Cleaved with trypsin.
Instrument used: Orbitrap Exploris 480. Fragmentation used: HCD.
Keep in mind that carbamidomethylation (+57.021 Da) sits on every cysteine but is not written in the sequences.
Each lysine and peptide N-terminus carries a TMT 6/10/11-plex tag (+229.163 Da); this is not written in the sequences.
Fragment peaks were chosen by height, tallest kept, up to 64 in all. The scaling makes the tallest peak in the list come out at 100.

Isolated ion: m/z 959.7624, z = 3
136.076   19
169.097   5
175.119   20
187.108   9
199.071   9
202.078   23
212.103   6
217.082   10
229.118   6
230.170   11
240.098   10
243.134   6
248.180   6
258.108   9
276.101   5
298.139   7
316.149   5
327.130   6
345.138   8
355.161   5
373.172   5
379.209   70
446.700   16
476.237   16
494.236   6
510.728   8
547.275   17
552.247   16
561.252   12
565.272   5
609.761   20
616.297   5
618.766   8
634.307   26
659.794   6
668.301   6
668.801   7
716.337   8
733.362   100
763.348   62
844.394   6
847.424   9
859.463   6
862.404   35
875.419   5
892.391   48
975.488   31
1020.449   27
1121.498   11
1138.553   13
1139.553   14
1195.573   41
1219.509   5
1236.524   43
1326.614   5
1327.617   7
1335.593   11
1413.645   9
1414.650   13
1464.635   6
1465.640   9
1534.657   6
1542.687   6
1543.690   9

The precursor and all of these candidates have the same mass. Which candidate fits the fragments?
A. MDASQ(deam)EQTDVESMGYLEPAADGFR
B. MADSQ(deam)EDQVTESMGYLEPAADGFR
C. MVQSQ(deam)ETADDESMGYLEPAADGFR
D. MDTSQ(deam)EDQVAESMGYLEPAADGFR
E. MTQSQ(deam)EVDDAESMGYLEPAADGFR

The answer is MDASQ(deam)EQTDVESMGYLEPAADGFR, option A.

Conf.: 99%
Peak annotations: {"136.076": "Y immonium", "169.097": "int. PA", "175.119": "y(1)", "199.071": "int. SQ(deam)-H2O", "217.082": "int. SQ(deam)", "229.118": "int. VE", "230.170": "cleaved tag", "240.098": "int. EQ-H2O", "243.134": "int. LE", "258.108": "int. EQ", "276.101": "int. SMG", "298.139": "int. EPA", "316.149": "int. TDV", "327.130": "int. QTD-H2O", "345.138": "int. QTD", "355.161": "int. PAAD", "379.209": "y(3)", "476.237": "b(2)", "494.236": "y(4)", "547.275": "b(3)", "565.272": "y(5)", "616.297": "b(4)-H2O", "634.307": "b(4)", "716.337": "y(7)-NH3", "733.362": "y(7)", "763.348": "b(5)", "844.394": "y(8)-H2O", "862.404": "y(8)", "892.391": "b(6)", "975.488": "y(9)", "1020.449": "b(7)", "1121.498": "b(8)", "1138.553": "y(10)", "1139.553": "y(10) isotope", "1195.573": "y(11)", "1219.509": "b(9)-NH3", "1236.524": "b(9)", "1326.614": "y(12)", "1327.617": "y(12) isotope", "1335.593": "b(10)", "1413.645": "y(13)", "1414.650": "y(13) isotope", "1464.635": "b(11)", "1465.640": "b(11) isotope", "1542.687": "y(14)", "1543.690": "y(14) isotope"}